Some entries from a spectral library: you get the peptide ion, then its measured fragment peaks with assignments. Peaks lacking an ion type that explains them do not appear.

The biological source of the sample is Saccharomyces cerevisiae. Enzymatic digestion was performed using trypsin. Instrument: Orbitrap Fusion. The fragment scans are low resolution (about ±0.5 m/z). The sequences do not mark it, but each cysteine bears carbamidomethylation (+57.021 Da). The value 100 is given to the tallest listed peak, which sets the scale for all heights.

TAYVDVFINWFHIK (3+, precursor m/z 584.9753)
[826.7, 4](y13(2+)) [791.2, 100](y12(2+)) [709.6, 12](y11(2+))
[660.0, 7](y10(2+)) [528.0, 6](y12(3+)) [435.1, 2](b4)
[369.1, 3](y8(3+)) [336.3, 3](b3) [173.1, 3](b2)
Conf.: almost certain, 99%